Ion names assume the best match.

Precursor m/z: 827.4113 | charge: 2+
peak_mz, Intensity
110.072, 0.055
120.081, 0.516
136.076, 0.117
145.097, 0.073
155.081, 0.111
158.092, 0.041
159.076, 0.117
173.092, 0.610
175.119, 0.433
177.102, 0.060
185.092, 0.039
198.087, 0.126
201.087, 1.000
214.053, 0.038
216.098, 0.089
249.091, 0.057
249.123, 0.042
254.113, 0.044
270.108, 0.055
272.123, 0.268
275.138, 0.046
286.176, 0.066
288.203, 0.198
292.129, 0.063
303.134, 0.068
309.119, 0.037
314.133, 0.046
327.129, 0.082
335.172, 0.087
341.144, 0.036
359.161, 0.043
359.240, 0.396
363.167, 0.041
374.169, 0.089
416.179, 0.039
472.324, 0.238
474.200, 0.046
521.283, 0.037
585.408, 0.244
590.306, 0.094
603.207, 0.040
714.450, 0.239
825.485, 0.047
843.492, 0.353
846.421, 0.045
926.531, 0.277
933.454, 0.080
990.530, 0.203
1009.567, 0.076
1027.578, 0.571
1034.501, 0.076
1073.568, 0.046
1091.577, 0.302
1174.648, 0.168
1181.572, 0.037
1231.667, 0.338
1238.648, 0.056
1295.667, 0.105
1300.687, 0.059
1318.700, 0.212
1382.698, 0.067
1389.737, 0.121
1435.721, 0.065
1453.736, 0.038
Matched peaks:
immonium F 120.081
y1-NH3+ 158.092
AS internal 159.076
a2+ 173.092
y1+ 175.119
ASG-H2O internal 198.087
b2+ 201.087
ASG internal 216.098
TM(+15.99) internal 249.091
FT internal 249.123
b3-H2O+ 254.113
b3+ 272.123
y2+ 288.203
SGF internal 292.129
b4-H2O+ 341.144
y3+ 359.240
ASGF internal 363.167
b5+ 416.179
y4+ 472.324
y5+ 585.408
y6+ 714.450
y7-H2O+ 825.485
y7+ 843.492
y8-CH4SO+ 926.531
y8+ 990.530
y9-CH4SO+ 1027.578
y9-H2O+ 1073.568
y9+ 1091.577
y10-CH4SO+ 1174.648
y11-CH4SO+ 1231.667
y10+ 1238.648
y11+ 1295.667
y12-CH4SO+ 1318.700
y12+ 1382.698
y13-CH4SO+ 1389.737
y13-H2O+ 1435.721
y13+ 1453.736
Likeliest peptide: AEASGFTM(+15.99)EELLALR
Certainty: secure, 99%
Other candidates: none found
Formula: C71H116N18O25S
Theoretical neutral mass: 1652.8080 Da
Intensity explained: 82%

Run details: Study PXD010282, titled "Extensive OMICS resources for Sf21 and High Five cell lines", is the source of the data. Species listed for the study: Spodoptera frugiperda and Trichoplusia ni. Protein cleavage by trypsin. Fragments with a clear isotope pattern were recalculated as singly charged ions.